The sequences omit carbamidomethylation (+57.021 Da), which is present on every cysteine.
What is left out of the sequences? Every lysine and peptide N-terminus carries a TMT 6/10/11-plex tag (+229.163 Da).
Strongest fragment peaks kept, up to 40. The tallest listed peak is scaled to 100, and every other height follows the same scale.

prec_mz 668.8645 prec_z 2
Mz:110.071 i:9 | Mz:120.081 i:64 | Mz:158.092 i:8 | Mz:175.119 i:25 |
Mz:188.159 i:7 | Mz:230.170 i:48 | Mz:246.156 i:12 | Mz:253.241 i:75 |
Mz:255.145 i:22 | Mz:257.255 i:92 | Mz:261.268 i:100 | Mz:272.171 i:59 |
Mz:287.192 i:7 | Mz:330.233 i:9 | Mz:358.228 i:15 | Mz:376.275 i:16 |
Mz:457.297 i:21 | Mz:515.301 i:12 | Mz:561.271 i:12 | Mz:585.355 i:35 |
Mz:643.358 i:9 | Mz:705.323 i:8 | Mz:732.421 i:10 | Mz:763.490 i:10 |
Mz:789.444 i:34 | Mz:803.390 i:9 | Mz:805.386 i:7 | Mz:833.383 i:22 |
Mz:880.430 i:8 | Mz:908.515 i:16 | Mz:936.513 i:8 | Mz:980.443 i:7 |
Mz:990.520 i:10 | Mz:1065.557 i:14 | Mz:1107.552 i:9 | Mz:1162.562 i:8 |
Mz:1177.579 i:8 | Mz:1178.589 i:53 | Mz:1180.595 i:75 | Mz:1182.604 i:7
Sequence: GAVQFGFEPR (99%)
Monoisotopic mass: 1335.7138 Da
Precursor mass error: +0.5 ppm
Explained intensity: 41%
Bond coverage: 9 of 9
Neutral mass: 1335.714 Da
Fragment annotation: 120.081 -> imm. F | 272.171 -> y2+ | 230.170 -> whole tag | 585.355 -> b4+ | 789.444 -> b6+ | 175.119 -> y1+ | 255.145 -> y2-NH3+ | 457.297 -> b3+ | 908.515 -> a7+ | 358.228 -> b2+ | 1065.557 -> b8+ | 732.421 -> b5+ | 330.233 -> a2+ | 936.513 -> b7+ | 158.092 -> y1-NH3+ | 880.430 -> y7+ | 287.192 -> b1+

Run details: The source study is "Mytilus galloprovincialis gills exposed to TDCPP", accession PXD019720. Sample from Mytilus galloprovincialis. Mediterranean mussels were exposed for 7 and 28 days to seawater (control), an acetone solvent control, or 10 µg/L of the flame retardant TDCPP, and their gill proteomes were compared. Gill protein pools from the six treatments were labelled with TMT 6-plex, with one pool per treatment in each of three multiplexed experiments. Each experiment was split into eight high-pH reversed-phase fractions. Sample conditions: run type: fraction series; material: gills; mixed conditions: control, solvent control (acetone) and TDCPP 10 µg/L at 7 and 28 days; extract: high pH reversed-phase peptide fraction; fraction: fraction 5. The proteins underwent trypsin digestion. Which instrument? LTQ Orbitrap Elite.